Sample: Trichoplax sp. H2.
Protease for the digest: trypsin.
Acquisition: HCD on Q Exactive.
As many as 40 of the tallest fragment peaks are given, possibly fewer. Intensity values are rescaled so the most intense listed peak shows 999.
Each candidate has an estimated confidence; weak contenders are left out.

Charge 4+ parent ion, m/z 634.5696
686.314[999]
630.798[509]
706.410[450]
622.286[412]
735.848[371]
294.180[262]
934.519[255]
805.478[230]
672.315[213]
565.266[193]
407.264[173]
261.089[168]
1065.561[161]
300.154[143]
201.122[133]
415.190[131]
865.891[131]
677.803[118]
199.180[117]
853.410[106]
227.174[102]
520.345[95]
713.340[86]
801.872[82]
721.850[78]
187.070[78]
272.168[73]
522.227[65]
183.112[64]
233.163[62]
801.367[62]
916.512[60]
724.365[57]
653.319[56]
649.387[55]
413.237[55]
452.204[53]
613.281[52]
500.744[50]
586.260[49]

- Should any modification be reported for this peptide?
  Nope.

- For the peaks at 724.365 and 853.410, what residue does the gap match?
  The match is glutamate (E): gap 129.045, residue mass 129.043.

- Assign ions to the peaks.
  y2: 294.180
y3: 407.264
y4: 520.345
y5: 649.387
y6: 706.410
y7: 805.478
y8: 934.519
y9: 1065.561
b2: 201.122
b6: 724.365
b7: 853.410
b8++: 500.744
b9++: 565.266
b10++: 622.286
b10+++: 415.190
b11++: 686.314
b12++: 735.848
b13++: 801.367
b14++: 865.891
y8-H2O: 916.512
b2-H2O: 183.112
b10-H2O++: 613.281
b11-NH3++: 677.803
int(GE): 187.070
int(IL-CO): 199.180
int(IL): 227.174
int(ME): 261.089
int(GEI): 300.154
int(GEIL): 413.237
b13++ isotope: 801.872

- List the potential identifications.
  SITERHEFENQVMEVGEILFK, probability 99%

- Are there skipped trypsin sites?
  1 skipped, after R5.